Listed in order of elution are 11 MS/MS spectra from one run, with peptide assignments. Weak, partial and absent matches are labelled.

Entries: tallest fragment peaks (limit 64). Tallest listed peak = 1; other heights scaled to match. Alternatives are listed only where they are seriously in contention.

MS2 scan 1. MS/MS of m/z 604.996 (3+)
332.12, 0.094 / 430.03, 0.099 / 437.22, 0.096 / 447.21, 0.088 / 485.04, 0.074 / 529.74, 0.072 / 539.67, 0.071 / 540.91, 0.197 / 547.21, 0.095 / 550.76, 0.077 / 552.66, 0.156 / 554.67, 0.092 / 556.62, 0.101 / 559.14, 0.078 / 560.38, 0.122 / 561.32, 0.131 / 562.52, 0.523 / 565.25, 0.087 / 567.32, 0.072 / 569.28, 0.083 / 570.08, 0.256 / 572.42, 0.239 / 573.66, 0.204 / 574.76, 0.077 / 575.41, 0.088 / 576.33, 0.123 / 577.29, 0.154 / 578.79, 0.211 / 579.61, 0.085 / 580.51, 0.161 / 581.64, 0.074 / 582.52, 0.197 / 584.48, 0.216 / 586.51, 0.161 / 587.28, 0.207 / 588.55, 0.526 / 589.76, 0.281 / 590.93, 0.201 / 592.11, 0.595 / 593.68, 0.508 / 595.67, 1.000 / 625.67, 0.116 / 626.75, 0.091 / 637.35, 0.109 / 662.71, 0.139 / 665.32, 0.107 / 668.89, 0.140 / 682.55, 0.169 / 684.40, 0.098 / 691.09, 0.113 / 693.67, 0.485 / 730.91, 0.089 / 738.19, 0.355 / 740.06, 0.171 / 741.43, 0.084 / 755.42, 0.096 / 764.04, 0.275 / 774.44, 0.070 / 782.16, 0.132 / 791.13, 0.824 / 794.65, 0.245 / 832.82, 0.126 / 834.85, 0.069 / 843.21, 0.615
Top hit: KPISADAKEVHYK(cam)NR, very low, 20%; else KPISADAKEVH(cam)YKNR, very low, 10%
Positional isomers that this scan does not fully resolve.
Ions assigned, taking the likeliest candidate: y4 (637.35); y5 (774.44); y12²⁺ (738.19); y13²⁺ (794.65); y14²⁺ (843.21); y14³⁺ (562.52); b11²⁺ (588.55)

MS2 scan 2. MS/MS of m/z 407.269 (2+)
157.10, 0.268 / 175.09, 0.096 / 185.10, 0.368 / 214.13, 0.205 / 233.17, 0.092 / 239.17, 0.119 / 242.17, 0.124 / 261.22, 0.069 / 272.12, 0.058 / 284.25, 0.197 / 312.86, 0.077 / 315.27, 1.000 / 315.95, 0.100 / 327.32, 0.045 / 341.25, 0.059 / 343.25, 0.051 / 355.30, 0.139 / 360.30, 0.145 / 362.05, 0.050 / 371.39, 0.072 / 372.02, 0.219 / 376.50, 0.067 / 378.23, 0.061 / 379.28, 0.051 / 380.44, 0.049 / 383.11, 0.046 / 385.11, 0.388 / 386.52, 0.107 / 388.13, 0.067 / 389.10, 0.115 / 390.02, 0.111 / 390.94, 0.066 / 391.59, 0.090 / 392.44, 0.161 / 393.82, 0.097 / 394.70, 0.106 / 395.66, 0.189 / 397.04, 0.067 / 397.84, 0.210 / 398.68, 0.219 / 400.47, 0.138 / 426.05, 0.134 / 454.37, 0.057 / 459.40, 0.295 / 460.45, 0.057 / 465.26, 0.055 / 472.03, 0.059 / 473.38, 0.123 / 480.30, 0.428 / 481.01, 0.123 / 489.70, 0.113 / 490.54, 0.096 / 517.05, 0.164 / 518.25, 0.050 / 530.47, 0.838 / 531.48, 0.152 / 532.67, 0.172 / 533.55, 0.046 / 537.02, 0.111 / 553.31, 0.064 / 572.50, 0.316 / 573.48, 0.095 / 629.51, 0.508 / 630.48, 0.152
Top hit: ALVAVK(cam)R, high, 90%
Ions assigned: y1 (175.09); y2 (360.30); y3 (459.40); y4 (530.47); y5 (629.51); y5²⁺ (315.27); y6²⁺ (372.02); b2 (185.10); b3 (284.25); b4 (355.30); b5 (454.37); y2-NH3 (343.25); a4 (327.32); a2 or y1-H2O (157.10); y3+i (460.45); y4+i (531.48); y5+i (630.48)

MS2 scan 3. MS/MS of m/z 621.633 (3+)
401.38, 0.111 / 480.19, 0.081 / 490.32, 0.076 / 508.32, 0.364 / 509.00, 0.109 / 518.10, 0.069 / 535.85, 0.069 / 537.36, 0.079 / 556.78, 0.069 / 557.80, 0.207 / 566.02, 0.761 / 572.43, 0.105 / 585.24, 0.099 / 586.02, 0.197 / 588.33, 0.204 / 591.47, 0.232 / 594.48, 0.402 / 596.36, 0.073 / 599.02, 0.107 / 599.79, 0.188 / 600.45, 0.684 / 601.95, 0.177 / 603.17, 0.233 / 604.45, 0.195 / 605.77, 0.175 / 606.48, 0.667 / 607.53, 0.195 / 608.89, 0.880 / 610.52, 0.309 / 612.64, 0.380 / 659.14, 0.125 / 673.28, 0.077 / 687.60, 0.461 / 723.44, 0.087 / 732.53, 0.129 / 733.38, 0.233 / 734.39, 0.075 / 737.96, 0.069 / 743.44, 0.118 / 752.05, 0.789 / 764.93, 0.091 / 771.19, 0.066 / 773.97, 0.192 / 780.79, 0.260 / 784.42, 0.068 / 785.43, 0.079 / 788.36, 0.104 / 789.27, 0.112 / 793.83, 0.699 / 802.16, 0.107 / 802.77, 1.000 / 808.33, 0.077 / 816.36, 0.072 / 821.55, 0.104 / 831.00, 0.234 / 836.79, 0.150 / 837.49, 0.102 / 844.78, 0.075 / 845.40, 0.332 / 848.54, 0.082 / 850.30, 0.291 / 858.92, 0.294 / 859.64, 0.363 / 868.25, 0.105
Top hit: unknown

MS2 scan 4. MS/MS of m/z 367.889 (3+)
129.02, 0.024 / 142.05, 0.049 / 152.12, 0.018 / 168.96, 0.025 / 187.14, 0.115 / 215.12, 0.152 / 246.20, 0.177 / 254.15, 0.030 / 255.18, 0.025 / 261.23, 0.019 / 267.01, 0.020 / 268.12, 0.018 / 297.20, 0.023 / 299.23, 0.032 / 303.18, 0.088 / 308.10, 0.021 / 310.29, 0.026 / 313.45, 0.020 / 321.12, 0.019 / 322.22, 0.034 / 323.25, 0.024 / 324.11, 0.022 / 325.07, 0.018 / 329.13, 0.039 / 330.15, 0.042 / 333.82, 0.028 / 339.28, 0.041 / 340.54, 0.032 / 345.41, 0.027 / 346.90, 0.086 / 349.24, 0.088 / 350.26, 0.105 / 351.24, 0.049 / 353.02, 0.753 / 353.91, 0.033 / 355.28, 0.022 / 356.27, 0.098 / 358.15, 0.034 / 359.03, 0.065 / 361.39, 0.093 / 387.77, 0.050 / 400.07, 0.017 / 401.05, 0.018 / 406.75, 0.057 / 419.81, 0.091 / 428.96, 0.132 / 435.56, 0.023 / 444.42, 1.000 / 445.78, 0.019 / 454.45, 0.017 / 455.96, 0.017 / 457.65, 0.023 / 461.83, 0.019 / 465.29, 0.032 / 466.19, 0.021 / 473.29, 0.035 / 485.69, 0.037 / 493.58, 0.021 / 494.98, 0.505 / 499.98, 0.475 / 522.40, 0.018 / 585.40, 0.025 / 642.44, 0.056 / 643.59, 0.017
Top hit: LTLDK(cam)LDVK, low, 60%; else LTLDKLD(cam)VK, very low, 10%
Positional isomers that this scan does not fully resolve.
Ions assigned, taking the likeliest candidate: y2 (246.20); y3 (361.39); y6²⁺ (387.77); y7²⁺ (444.42); y8²⁺ (494.98); b2 (215.12); b7²⁺ (428.96); b7-H2O²⁺ (419.81); a2 (187.14)

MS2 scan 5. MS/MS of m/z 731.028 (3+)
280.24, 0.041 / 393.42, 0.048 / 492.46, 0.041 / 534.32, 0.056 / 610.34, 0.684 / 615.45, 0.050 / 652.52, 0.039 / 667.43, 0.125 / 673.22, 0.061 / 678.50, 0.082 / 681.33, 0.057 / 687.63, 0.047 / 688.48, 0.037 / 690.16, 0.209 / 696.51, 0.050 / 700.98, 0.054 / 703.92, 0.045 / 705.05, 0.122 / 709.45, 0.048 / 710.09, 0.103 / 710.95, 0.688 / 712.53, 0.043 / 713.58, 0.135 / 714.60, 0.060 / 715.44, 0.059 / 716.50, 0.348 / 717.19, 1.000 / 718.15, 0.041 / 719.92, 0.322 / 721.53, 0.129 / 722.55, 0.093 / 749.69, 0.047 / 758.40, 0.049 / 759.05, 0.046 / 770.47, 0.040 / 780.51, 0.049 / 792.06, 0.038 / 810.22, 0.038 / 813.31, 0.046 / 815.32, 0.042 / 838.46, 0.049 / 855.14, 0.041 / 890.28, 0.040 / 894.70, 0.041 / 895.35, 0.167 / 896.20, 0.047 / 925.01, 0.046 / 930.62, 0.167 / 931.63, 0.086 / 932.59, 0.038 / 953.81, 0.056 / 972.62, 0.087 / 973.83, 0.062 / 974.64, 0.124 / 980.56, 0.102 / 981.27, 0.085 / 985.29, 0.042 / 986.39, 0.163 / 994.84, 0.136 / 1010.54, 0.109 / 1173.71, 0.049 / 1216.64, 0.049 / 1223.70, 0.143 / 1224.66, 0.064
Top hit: C(cam)AK(carb)C(cam)LHPLASETFVSKDGK, very low, 35%; else (carb)-C(cam)AKC(cam)LHPLASETFVSKDGK, very low, 5%
Positional isomers that this scan does not fully resolve.
Ions assigned, taking the likeliest candidate: y5 (534.32); y7 (780.51); y9 (1010.54); y13²⁺ (690.16); y14²⁺ (758.40); y16²⁺ (895.35); y17²⁺ (980.56); b6 (813.31); b17²⁺ (994.84)

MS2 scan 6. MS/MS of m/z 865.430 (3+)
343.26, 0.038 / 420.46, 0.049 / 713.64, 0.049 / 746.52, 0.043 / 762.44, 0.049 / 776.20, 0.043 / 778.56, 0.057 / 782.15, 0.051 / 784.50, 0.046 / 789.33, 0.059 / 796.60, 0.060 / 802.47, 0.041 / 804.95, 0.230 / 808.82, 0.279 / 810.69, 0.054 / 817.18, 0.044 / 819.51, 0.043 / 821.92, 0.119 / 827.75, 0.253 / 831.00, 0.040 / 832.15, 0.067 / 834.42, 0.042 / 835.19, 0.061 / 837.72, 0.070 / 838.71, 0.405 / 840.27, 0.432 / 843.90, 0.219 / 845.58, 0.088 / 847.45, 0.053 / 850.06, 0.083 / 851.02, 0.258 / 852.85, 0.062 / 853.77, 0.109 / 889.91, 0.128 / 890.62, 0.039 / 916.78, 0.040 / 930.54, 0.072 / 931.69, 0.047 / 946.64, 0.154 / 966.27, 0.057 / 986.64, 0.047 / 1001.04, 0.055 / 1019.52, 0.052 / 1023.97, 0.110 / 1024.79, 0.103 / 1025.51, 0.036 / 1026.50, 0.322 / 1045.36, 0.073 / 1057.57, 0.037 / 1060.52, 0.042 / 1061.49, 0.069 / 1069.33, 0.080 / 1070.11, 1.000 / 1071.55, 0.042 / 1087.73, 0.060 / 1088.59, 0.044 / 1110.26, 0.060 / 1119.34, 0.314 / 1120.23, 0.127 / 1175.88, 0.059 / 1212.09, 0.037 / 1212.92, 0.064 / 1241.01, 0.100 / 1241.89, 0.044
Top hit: LGGEVSC(cam)LVAGTK(cm)C(cam)DKVVQDLC(cam)K, very low, 35%; else LGGEVSC(cam)LVAGTKC(cam)DK(cm)VVQDLC(cam)K, very low, 35%
Positional isomers that this scan does not fully resolve.
Ions assigned, taking the likeliest candidate: y6 (762.44); y13²⁺ (804.95); y14²⁺ (840.27); y15²⁺ (889.91); y16²⁺ (946.64); y17²⁺ (1026.50); y18²⁺ (1070.11); y19²⁺ (1119.34); y21³⁺ (808.82); y22²⁺ (1241.01); y22³⁺ (827.75); b10 (986.64); y22-H2O³⁺ (821.92); b11-H2O (1025.51)

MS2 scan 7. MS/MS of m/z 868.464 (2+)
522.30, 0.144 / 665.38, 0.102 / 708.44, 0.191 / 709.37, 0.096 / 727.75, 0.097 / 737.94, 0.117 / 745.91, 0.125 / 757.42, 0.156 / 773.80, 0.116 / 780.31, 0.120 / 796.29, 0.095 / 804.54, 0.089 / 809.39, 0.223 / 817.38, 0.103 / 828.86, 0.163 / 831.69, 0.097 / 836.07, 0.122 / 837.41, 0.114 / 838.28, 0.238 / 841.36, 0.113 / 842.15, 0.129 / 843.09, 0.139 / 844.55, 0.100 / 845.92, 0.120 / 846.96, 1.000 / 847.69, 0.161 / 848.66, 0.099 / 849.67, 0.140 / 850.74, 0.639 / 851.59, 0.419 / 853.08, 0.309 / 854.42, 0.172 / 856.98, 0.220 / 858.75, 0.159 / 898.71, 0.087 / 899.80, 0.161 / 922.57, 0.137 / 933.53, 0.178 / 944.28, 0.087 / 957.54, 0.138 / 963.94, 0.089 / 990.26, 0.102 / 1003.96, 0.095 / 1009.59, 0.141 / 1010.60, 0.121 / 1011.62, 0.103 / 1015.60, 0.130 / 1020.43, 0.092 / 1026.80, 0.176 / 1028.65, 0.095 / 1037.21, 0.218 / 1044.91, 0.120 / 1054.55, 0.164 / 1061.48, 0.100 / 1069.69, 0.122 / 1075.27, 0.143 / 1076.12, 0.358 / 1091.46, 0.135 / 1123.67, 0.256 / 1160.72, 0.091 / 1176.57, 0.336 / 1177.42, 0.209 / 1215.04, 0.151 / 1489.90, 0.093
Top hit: no reliable match

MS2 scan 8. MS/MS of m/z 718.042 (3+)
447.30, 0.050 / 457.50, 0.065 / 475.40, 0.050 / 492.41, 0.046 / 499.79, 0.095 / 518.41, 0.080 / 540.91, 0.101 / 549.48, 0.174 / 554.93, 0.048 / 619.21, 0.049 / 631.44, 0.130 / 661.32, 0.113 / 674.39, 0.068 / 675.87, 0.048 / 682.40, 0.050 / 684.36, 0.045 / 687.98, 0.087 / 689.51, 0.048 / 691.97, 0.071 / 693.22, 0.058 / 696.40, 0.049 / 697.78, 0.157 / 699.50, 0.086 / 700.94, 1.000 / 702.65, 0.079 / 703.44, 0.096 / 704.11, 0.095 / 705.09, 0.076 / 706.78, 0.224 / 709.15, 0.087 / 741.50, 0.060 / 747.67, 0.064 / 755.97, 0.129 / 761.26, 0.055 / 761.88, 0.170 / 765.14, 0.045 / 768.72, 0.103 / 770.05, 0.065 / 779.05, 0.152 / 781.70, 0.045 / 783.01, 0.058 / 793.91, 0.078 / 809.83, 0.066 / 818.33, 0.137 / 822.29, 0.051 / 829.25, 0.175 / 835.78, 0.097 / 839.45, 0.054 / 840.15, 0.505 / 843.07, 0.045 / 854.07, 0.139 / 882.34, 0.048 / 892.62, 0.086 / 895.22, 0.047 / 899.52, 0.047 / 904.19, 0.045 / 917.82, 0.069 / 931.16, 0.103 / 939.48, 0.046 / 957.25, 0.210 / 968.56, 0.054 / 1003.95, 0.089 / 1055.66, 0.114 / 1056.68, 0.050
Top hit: (carb)-RAKDINQEVYNFLATAGAK, moderate, 75%; else RAK(carb)DINQEVYNFLATAGAK, very low, 5%
Positional isomers that this scan does not fully resolve.
Ions assigned, taking the likeliest candidate: y5 (447.30); y6 (518.41); y7 (631.44); y9 (892.62); y10 (1055.66); y13²⁺ (706.78); b6 (741.50); b8²⁺ (499.79); b9²⁺ (549.48); b11²⁺ (687.98); b13²⁺ (818.33); b16²⁺ (939.48); b18²⁺ (1003.95); y10+i (1056.68)

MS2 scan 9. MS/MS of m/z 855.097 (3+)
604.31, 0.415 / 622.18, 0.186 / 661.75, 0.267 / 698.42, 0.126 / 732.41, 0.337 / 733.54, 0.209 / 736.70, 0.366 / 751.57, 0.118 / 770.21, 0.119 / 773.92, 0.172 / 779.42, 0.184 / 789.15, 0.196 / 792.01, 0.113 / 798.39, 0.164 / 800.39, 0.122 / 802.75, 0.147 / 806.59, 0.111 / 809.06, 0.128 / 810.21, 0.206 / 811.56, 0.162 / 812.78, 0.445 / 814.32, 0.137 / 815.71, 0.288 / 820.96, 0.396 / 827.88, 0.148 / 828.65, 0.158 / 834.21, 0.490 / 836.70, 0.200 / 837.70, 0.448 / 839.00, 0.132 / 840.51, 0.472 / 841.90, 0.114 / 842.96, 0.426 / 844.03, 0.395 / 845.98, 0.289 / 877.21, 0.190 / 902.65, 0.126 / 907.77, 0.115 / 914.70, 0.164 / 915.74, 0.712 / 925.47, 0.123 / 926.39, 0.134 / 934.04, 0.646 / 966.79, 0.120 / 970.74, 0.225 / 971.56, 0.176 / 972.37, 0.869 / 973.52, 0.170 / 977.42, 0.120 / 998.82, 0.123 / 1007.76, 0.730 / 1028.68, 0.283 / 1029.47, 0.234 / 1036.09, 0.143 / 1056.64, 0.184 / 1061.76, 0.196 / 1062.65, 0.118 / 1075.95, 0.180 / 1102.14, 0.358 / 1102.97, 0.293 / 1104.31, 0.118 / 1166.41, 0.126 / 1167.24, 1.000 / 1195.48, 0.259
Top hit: (cam)-LNEHFLNTTDFLDTIKSNLDR, very low, 25%; else LNEH(cam)FLNTTDFLDTIKSNLDR, very low, 25%; else LNE(cam)HFLNTTDFLDTIKSNLDR, very low, 10%
Positional isomers that this scan does not fully resolve.
Ions assigned, taking the likeliest candidate: y5 (604.31); y6 (732.41); y9 (1061.76); y15²⁺ (877.21); b5 (698.42); b7 (925.47); y6+i (733.54); y9+i (1062.65)

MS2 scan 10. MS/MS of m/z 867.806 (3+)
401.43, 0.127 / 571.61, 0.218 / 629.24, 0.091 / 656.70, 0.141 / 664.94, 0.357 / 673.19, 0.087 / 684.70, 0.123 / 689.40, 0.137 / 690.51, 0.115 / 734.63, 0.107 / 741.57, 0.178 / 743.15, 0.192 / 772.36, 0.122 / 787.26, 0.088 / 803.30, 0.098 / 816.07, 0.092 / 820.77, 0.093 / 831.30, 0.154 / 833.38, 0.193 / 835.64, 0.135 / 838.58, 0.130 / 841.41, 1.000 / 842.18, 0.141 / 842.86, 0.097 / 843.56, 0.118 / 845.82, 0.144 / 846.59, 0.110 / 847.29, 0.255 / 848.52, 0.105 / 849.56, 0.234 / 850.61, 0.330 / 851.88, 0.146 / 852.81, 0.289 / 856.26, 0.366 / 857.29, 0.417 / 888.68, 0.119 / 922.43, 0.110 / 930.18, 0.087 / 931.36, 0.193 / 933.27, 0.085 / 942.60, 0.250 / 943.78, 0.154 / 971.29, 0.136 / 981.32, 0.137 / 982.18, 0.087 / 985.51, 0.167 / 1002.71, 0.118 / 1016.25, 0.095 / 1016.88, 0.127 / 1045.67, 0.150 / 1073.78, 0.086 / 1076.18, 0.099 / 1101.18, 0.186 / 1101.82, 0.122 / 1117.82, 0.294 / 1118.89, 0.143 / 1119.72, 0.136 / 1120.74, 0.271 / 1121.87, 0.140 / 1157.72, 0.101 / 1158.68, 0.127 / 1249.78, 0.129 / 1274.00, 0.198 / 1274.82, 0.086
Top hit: TGVK(cam)DLTAVSNNAGVDNFGLGLLLR, very low, 35%; else (cam)-TGVKDLTAVSNNAGVDNFGLGLLLR, very low, 25%; else TGVKD(cam)LTAVSNNAGVDNFGLGLLLR, very low, 15%
Positional isomers that this scan does not fully resolve.
Ions assigned, taking the likeliest candidate: y3 (401.43); y5 (571.61); y6 (684.70); y7 (741.57); y8 (888.68); y9 (1002.71); y10 (1117.82); y12 (1274.00); y13²⁺ (673.19); y15²⁺ (787.26); b8 (843.56); b9 (942.60); b13²⁺ (664.94); b15²⁺ (743.15); b17²⁺ (857.29); b18²⁺ (931.36); b20²⁺ (1016.25); b22²⁺ (1101.18); b23²⁺ (1157.72); b9+i (943.78); y10+i (1118.89); y12+i (1274.82)

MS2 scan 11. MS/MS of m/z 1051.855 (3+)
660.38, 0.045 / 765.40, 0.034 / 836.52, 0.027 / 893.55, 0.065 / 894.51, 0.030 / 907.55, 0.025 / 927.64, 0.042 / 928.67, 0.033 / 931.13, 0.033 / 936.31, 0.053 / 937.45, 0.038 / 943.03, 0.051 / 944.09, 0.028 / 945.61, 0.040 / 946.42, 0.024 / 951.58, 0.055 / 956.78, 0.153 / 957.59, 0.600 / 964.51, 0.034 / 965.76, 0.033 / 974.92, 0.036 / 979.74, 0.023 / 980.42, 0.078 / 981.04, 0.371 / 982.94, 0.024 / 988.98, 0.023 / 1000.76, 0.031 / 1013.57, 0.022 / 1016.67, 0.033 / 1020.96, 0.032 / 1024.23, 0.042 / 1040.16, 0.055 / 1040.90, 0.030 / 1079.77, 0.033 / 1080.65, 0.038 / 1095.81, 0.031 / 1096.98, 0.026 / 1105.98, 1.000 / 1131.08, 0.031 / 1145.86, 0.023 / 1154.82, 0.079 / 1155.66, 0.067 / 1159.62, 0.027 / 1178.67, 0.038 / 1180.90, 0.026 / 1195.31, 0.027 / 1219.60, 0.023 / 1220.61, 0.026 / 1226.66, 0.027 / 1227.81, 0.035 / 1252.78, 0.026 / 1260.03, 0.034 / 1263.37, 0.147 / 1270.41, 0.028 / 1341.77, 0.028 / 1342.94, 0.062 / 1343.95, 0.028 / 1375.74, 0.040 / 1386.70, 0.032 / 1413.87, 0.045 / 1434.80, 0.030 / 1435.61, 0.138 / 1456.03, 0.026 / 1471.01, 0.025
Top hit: QGEEFEQKIGQ(deam)PTLLLYVDAGAETMTQR, very low, 30%; else QGEEFEQ(deam)KIGQPTLLLYVDAGAETMTQR, very low, 30%; else Q(deam)GEEFEQKIGQPTLLLYVDAGAETMTQR, very low, 10%
Positional isomers that this scan does not fully resolve.
Ions assigned, taking the likeliest candidate: y6 (765.40); y7 (836.52); y8 (893.55); y9 (964.51); y11 (1178.67); y8+i (894.51)

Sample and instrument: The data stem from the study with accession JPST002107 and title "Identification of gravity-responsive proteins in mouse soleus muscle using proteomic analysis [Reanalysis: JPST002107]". organism=Mus musculus. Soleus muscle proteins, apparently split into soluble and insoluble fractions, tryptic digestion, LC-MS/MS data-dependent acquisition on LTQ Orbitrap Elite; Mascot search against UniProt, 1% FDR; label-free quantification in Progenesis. The digest was prepared with trypsin. Instrument used: LTQ Orbitrap Elite. Fragmentation used: CID. Fragment tolerance: 0.5 m/z.